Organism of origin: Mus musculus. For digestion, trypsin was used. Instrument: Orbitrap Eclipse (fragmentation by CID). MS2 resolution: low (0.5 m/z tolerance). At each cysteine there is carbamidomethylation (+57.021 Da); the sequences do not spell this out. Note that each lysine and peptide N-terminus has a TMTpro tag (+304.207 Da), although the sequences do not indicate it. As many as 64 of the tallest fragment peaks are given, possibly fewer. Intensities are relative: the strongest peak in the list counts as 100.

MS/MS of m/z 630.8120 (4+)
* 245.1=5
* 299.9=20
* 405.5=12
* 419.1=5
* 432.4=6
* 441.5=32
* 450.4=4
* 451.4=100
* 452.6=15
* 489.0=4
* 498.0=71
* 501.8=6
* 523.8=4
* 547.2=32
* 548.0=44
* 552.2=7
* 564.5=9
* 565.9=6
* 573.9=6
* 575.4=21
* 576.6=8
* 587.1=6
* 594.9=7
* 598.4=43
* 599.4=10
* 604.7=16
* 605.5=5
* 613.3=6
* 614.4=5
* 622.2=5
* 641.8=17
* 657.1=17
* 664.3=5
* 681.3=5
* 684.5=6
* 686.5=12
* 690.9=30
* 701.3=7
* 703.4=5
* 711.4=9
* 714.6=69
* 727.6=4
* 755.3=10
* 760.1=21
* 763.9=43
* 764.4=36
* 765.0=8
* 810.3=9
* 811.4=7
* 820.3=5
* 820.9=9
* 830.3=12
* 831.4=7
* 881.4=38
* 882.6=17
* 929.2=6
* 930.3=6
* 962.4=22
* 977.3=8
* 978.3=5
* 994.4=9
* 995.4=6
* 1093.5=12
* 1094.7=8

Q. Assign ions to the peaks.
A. y1 451.4 | y2 598.4 | y2(2+) 299.9 | y3 727.6 | y5(2+) 501.8 | y6(2+) 575.4 | y7(2+) 657.1 | y8(2+) 714.6 | y9(2+) 763.9 | b1 419.1 | b3 681.3 | b4 810.3 | b5 881.4 | b5(2+) 441.5 | b6 994.4 | b6(2+) 498.0 | b7 1093.5 | b7(2+) 547.2 | b8(2+) 604.7 | b9(2+) 686.5 | b10(2+) 760.1 | b13(2+) 962.4 | b3-NH3 664.3 | y2 M+1 599.4 | b5 M+1 882.6 | b6 M+1 995.4 | b7 M+1 1094.7

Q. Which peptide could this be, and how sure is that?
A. NFDEALVDYFCDEFK
Reliability: 0.99

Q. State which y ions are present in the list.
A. y1, y2, y3, y5, y6, y7, y8 and y9.